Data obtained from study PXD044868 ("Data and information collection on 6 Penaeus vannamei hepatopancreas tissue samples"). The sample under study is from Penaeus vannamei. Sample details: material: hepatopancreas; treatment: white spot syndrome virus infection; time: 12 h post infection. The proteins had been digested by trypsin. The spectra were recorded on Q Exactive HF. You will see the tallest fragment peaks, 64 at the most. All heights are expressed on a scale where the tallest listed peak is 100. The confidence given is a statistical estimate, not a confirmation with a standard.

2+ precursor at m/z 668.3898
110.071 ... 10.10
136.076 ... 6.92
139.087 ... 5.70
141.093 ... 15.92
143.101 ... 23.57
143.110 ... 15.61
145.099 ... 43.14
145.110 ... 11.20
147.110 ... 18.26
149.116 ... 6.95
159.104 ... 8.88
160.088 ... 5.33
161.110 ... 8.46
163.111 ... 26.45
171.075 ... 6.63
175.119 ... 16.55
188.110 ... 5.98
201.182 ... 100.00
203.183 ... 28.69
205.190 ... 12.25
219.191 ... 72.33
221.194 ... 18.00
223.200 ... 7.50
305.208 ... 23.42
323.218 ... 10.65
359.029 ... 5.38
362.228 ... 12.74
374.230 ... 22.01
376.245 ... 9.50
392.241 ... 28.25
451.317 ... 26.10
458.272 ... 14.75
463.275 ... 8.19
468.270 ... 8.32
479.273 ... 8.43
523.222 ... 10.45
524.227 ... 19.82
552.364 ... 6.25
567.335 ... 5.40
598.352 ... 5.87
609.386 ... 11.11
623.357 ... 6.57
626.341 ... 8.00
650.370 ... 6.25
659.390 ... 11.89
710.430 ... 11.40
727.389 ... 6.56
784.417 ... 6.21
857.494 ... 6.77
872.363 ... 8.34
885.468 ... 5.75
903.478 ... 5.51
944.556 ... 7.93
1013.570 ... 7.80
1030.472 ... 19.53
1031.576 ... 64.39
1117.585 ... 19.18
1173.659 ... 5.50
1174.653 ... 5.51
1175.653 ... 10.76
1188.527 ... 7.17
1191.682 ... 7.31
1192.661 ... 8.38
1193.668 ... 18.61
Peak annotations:
- 392.24: b1
- 451.32: y1
- 659.39: precursor-H2O 2+
- 710.43: y4
- 609.39: y3
- 479.27: b2
- 626.34: b3
- 857.49: y5
- 727.39: b4
- 552.36: y2
- 784.42: b5
- 598.35: a3
- 885.47: b6
First choice: [iTRAQ8plex]-SSFTGTK[iTRAQ8plex] (confidence 0.90)
Mods: an iTRAQ 8-plex tag on the N-terminus and an iTRAQ 8-plex tag on K7
Chemical formula: C45[13C]14H98N14[15N]2O18
Monoisotopic mass: 1334.7655 Da
Precursor mass error: -0.4 ppm
Intensity explained: 15%
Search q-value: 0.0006
Order taken from the database: none